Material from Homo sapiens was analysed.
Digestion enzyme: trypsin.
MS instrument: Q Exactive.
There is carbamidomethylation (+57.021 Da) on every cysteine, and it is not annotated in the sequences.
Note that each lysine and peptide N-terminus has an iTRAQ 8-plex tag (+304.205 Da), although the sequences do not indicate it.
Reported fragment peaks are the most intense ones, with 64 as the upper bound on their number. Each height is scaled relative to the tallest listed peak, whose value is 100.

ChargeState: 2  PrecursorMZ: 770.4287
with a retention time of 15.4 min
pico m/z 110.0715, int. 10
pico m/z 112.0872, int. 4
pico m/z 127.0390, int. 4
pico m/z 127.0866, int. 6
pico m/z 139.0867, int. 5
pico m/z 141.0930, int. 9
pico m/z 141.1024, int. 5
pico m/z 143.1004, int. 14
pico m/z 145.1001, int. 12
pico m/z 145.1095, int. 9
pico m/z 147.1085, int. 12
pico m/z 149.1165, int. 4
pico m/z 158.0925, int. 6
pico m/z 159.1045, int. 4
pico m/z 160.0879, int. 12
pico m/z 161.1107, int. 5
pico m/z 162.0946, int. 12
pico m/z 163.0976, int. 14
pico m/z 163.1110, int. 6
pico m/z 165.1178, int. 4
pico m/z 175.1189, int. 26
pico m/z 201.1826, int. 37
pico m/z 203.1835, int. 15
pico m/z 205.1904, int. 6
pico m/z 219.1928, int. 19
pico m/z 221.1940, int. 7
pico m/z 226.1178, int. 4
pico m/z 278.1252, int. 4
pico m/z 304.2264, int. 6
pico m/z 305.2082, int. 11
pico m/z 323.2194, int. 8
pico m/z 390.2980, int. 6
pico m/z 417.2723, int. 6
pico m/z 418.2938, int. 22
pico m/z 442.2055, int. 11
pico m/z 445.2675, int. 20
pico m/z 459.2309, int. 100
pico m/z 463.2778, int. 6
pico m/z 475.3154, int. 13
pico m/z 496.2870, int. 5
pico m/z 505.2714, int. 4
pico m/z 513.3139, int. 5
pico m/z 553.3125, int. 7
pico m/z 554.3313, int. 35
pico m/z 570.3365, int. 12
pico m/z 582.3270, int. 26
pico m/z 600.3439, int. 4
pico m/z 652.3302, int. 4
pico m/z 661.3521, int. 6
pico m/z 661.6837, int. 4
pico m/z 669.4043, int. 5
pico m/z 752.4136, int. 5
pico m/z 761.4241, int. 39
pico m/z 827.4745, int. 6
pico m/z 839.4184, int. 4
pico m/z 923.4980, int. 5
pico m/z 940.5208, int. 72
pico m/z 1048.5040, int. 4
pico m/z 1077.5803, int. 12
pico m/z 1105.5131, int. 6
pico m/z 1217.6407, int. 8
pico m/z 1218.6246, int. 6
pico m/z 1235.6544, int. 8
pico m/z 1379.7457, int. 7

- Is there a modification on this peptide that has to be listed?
  Yep: oxidation on P4.

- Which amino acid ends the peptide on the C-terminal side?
  R (arginine).

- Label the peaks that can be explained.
  y10 = 940.5208 | prec-H2O 2+ = 761.4241 | y1 = 175.1189 | b3-H2O = 582.3270 | b2-H2O = 445.2675 | y11 = 1077.5803 | y6 = 570.3365 | Imm-H = 110.0715 | y6-NH3 = 553.3125 | b2 = 463.2778 | y9 = 827.4745 | y1-NH3 = 158.0925 | y7 = 669.4043 | y5 = 513.3139 | y10-NH3 = 923.4980 | y5-NH3 = 496.2870 | Imm-R-NH3 = 112.0872 | b8-H2O 2+ = 505.2714 | GPA internal = 226.1178 | b3 = 600.3439

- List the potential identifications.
  TGHP[Oxidation]GTVGPAGIR - probable, 90%